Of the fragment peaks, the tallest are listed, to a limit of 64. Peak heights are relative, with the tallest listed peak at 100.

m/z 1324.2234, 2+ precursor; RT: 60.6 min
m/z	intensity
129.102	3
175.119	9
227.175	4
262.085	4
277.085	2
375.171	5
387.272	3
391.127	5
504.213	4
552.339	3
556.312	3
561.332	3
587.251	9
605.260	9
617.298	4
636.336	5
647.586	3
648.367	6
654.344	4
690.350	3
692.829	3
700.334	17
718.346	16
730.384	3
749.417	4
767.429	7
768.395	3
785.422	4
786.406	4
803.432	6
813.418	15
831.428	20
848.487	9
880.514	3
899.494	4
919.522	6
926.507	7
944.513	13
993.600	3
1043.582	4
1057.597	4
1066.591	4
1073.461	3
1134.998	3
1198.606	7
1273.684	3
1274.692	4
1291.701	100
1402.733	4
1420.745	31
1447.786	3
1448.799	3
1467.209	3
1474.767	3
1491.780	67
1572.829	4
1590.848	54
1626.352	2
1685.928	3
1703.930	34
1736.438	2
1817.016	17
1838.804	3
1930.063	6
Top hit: LLGGM[Oxidation]ETLLLVAEPQFASISSSLVR
Confidence: high, 99%
Modified residues: oxidation on M5
Elemental formula: C118H199N29O37S
Monoisotopic mass: 2646.4302 Da
Precursor error: +0.8 ppm
Share of listed intensity explained: 83%
Backbone bonds with an ion: 16 of 24
Assigned peaks:
129.102	3	?
175.119	9	y1
227.175	4	b2
262.085	4	GGM[Oxidation] internal
277.085	2	M[Oxidation]E internal
375.171	5	LGGM[Oxidation] internal
387.272	3	y3
391.127	5	GGM[Oxidation]E internal
504.213	4	?
552.339	3	?
556.312	3	?
561.332	3	y5
587.251	9	?
605.260	9	?
617.298	4	b6
636.336	5	?
647.586	3	?
648.367	6	y6
654.344	4	b7-CH4SO
690.350	3	a7
692.829	3	?
700.334	17	b7-H2O
718.346	16	b7
730.384	3	?
749.417	4	?
767.429	7	b8-CH4SO
768.395	3	?
785.422	4	?
786.406	4	?
803.432	6	a8
813.418	15	b8-H2O
831.428	20	b8
848.487	9	y8
880.514	3	b9-CH4SO
899.494	4	?
919.522	6	y9
926.507	7	b9-H2O
944.513	13	b9
993.600	3	b10-CH4SO
1043.582	4	?
1057.597	4	b10
1066.591	4	y10
1073.461	3	?
1134.998	3	?
1198.606	7	?
1273.684	3	y12-H2O
1274.692	4	y12-H2O isotope
1291.701	100	y12
1402.733	4	y13-H2O
1420.745	31	y13
1447.786	3	?
1448.799	3	?
1467.209	3	?
1474.767	3	y14-NH3
1491.780	67	y14
1572.829	4	y15-H2O
1590.848	54	y15
1626.352	2	?
1685.928	3	y16-H2O
1703.930	34	y16
1736.438	2	?
1817.016	17	y17
1838.804	3	?
1930.063	6	?

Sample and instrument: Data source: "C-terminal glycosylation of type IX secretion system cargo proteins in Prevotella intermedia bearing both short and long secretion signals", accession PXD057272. Material from Prevotella intermedia ATCC 25611 = DSM 20706 was analysed. Experimental condition: strain: ATCC 25611; medium: brain-heart infusion and tryptic soy broth with hemin, vitamin K and cysteine; time: 24 h growth. The enzyme used for digestion was trypsin. Source instrument: Orbitrap Fusion Lumos.